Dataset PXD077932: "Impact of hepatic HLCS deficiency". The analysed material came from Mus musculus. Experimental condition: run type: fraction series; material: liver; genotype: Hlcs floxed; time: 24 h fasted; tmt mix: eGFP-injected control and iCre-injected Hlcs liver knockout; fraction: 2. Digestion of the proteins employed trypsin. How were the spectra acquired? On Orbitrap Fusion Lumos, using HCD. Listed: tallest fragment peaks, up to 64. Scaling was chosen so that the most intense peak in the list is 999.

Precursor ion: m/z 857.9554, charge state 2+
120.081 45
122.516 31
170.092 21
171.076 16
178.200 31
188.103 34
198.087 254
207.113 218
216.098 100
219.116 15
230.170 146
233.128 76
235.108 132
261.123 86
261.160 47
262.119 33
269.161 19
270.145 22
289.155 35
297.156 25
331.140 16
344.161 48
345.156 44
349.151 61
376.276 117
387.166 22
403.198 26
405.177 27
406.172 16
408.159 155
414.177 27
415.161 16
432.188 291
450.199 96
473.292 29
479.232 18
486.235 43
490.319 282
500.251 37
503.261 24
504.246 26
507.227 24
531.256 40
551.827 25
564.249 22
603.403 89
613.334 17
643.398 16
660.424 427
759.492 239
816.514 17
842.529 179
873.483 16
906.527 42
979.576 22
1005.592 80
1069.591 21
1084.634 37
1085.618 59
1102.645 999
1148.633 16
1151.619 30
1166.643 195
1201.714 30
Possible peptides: {"SFNTVPYM[Oxidation]VGINK[TMT6plex]": "near certain"}
Monoisotopic mass: 1713.8963 Da
Mass error: -0.0 ppm
Share of listed intensity explained: 84%
Cleavages seen: 11 of 12
Species: Mus musculus
Observed mass: 1713.896 Da
Matched peaks: 376.276 = y(1); 490.319 = y(2); 603.403 = y(3); 660.424 = y(4); 759.492 = y(5); 906.527 = y(6); 1069.591 = y(7); 1166.643 = y(8); 235.108 = b(2); 349.151 = b(3); 450.199 = b(4); 473.292 = y(2)-NH3; 643.398 = y(4)-NH3; 842.529 = y(6)-CH4SO; 1005.592 = y(7)-CH4SO; 1102.645 = y(8)-CH4SO; 1201.714 = y(9)-CH4SO; 331.140 = b(3)-H2O; 432.188 = b(4)-H2O; 531.256 = b(5)-H2O; 207.113 = a(2); 188.103 = internal-NT-CO; 198.087 = internal-NT-H2O; 216.098 = internal-NT; 233.128 = internal-PY-CO; 261.123 = internal-PY; 262.119 = internal-FN; 408.159 = internal-PYM[Oxidation]; 507.227 = internal-VPYM[Oxidation]; 564.249 = internal-PYM[Oxidation]VG; 120.081 = immonium F; 230.170 = intact tag